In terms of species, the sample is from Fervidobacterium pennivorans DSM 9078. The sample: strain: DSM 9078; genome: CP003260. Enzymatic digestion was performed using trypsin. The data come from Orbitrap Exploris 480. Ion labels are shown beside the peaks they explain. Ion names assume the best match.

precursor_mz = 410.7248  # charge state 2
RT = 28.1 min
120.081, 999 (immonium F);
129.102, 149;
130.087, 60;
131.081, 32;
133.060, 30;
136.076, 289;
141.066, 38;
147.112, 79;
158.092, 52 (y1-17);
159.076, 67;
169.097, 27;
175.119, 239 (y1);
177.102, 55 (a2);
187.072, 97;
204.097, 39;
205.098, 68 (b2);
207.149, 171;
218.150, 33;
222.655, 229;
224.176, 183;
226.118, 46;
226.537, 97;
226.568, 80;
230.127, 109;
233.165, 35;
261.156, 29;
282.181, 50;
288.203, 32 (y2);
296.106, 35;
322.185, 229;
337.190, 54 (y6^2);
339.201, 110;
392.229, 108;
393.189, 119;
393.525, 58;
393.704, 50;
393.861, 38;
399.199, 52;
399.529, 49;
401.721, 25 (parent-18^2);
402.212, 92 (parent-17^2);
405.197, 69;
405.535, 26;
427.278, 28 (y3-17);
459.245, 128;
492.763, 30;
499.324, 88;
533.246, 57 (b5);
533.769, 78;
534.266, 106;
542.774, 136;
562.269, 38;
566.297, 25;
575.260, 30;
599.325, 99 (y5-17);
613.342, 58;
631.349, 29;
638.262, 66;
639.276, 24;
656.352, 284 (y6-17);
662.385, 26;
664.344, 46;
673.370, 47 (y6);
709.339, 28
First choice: FGGDRLR
Conf.: 90%
Lower-ranked matches: none found
Modifications: none | Error: -0.1 ppm | Share of listed intensity explained: 36% | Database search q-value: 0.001 | Taxon: Fervidobacterium pennivorans | Measured neutral mass: 819.435 Da | Specificity: one end was not made by the enzyme